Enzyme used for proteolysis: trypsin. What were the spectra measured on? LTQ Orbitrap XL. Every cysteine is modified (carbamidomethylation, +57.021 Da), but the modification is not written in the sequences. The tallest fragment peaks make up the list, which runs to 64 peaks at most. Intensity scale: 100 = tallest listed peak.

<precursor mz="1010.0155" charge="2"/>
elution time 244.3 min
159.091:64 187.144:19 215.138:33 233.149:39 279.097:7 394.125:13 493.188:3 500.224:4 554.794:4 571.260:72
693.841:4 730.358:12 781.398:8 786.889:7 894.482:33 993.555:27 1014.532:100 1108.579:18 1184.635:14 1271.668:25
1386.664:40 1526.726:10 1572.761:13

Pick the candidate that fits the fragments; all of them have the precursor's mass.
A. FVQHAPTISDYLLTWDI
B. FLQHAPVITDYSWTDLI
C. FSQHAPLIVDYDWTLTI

Best fit: C

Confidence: 0.99
Labelled peaks: {"imm(W)": 159.091, "y2-H2O": 215.138, "y2": 233.149, "int(DY)": 279.097, "int(DYD)": 394.125, "b4": 500.224, "b10^2": 554.794, "b5": 571.260, "b12^2": 693.841, "b7": 781.398, "b13^2": 786.889, "b8": 894.482, "b9": 993.555, "b10": 1108.579, "b12": 1386.664, "b13": 1572.761}